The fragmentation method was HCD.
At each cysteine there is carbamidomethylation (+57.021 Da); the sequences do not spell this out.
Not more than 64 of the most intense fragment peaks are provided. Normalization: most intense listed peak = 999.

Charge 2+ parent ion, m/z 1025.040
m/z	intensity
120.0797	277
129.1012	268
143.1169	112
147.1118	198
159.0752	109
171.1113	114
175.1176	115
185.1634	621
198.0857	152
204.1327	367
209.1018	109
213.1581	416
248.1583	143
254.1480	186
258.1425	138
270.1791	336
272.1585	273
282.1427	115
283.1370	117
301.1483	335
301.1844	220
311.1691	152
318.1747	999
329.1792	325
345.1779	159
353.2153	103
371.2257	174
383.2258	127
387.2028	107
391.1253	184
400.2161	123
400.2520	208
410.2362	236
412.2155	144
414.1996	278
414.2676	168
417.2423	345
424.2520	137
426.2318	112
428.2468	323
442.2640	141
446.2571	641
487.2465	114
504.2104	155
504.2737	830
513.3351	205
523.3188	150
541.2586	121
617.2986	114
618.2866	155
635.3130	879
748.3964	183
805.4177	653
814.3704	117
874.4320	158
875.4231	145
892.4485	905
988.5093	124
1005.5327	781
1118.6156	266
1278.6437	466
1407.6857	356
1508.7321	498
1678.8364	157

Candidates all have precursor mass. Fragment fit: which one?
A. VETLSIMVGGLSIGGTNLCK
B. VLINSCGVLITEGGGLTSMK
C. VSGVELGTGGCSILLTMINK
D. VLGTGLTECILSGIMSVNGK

Candidate D, VLGTGLTECILSGIMSVNGK. Matched b and y ions by option: 2 for A, 2 for B, 1 for C and 19 for D.

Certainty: secure, 99%
Explained peaks:
ion	m/z
y3	318.1747
y9	892.4485
y6	635.3130
y5	504.2737
y10	1005.5327
y8	805.4177
a2	185.1634
y14	1508.7321
y12	1278.6437
b2	213.1581
y2	204.1327
y13	1407.6857
y4	417.2423
b3	270.1791
y3-17	301.1483
int(LGTG)	329.1792
b5	428.2468
int(LGT)	272.1585
y1-18	129.1012
y11	1118.6156
b5-18	410.2362
a5	400.2520
y1	147.1118
int(LGT-18)	254.1480
int(TEC)	391.1253
y7	748.3964
b4	371.2257
y9-18	874.4320
y16	1678.8364
y6-17	618.2866
int(LTEC)	504.2104
b6-18	523.3188
y9-17	875.4231
int(LSG)	258.1425
y10-17	988.5093
y4-17	400.2161
int(LG)	171.1113
y6-18	617.2986
y5-17	487.2465
int(LG-28)	143.1169
int(GT)	159.0752
int(CIL)	387.2028
b4-18	353.2153